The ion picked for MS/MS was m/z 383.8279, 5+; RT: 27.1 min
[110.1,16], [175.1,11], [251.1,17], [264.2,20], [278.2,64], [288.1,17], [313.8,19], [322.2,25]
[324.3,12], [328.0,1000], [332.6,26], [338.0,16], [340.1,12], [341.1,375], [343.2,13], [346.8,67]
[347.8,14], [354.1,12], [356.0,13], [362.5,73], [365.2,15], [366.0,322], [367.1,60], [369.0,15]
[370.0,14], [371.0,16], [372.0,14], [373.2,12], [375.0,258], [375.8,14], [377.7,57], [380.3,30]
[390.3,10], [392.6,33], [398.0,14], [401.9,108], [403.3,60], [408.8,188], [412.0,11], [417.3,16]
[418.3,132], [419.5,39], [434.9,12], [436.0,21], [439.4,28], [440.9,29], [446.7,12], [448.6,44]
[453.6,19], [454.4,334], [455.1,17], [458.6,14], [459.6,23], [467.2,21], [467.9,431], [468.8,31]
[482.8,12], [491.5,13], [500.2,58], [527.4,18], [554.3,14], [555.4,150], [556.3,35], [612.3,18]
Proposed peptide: [TMTpro]-IHHLETRPAQRPR, high
Modified residues: a TMTpro tag on the N-terminus
Formula: C77[13C]7H140N28[15N]2O21
Calculated monoisotopic mass: 1914.0985 Da
Intensity explained: 51%
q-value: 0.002
Source protein: Tyrosine 3-monooxygenase (TH, P07101)
Ion assignments: y7^2 at 440.9, y8^3 at 328.0, y10^3 at 408.8, b1 at 418.3, b2 at 555.4, b3^2 at 346.8, b5^2 at 467.9, y11^3 or b9^3 at 454.4, b1+i at 419.5

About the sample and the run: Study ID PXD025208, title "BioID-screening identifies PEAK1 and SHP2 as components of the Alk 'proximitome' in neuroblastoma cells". The biological material was derived from Homo sapiens. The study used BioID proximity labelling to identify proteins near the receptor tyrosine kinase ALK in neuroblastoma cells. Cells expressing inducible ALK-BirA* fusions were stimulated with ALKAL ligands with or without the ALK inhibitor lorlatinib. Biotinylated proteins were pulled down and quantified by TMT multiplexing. Streptavidin pull-down of biotinylated proteins, on-bead LysC/trypsin digestion, TMTpro 16-plex labelling, high-pH reversed-phase fractionation into 5 fractions; nanoLC C18 on Orbitrap Fusion Lumos, SPS-MS3 reporter quantitation. The proteins underwent trypsin digestion. Instrument: Orbitrap Fusion Lumos (fragmentation by CID). Fragment masses are of low resolution, good to about 0.5 m/z.